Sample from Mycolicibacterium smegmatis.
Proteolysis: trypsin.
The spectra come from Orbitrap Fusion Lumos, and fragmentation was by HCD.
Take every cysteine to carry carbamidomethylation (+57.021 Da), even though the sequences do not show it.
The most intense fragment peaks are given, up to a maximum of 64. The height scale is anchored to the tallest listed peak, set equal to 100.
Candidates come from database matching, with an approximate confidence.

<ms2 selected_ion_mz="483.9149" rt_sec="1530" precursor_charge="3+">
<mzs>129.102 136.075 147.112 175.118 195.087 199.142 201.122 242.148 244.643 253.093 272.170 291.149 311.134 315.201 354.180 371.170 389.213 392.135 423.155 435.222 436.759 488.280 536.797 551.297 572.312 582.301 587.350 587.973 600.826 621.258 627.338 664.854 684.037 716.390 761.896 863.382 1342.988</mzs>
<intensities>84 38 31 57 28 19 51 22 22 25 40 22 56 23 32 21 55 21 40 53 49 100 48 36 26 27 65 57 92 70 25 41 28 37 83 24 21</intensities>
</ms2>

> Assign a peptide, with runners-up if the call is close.
[Gln->pyro-Glu]-QEKHDIEVVVDR
Confidence in the match: 99%
Not ruled out: n/a

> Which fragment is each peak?
175.118 is y1 | 389.213 is y3 | 488.280 is y4 | 244.643 is y4++ | 587.350 is y5 | 716.390 is y6 | 621.258 is b5 | 311.134 is b5++ | 863.382 is b7

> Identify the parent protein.
UvrABC system protein A (uvrA, A0QYW4), residues 196 to 207.